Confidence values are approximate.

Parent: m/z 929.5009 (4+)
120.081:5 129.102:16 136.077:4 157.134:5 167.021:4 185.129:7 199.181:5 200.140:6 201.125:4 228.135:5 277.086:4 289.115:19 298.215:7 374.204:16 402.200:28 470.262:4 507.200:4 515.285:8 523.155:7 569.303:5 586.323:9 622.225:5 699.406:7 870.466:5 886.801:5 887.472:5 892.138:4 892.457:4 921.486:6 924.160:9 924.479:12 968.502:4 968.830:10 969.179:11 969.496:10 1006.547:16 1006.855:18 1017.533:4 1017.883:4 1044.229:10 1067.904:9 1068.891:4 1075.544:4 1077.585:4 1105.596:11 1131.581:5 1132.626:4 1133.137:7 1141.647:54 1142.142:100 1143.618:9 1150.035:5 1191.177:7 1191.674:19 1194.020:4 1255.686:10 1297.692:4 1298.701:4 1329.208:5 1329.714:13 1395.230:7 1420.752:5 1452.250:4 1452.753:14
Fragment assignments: {"y19++": 1141.65, "y20++ +V": 1191.18, "y21++ +E": 1255.69, "y22++ +M[Oxidation]": 1329.21, "y24++ +DM": 1452.25, "y24+++": 968.50, "b3 +SSN": 289.12, "b4 +I": 402.20, "b5 +I": 515.29, "b6 +A": 586.32, "b7 +L": 699.41, "y1-H2O": 129.10, "y19-H2O++": 1132.63, "y19-NH3++": 1133.14, "a4": 374.20, "int. IIA": 298.22, "int. IDMM[Oxidation]": 507.20, "int. DMM[Oxidation]E": 523.16, "y24+++ 13C": 968.83, "y19++ 13C": 1142.14, "y20++ 13C": 1191.67, "y22++ 13C": 1329.71}
Assignment: SSNIIALIDMM[Oxidation]EVPAVQLQEIRDKIRDQMTLK
Posterior probability: 70%
Competing matches: SSNIIALIDM[Oxidation]MEVPAVQLQEIRDKIRDQMTLK (20%)
Protein: Large ribosomal subunit protein uL10 (rpl10, Q6M0L1)
Location: 27-58

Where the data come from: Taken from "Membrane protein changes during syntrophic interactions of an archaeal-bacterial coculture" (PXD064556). The study's record names Nitratidesulfovibrio vulgaris str. Hildenborough and Methanococcus maripaludis S2. Sample conditions: treatment: monoculture; material: whole cells; medium: CCMA medium, anaerobic, 37 °C; time: stationary phase. Cleaved with trypsin. Acquisition details: instrument Orbitrap Exploris 480, fragmentation HCD.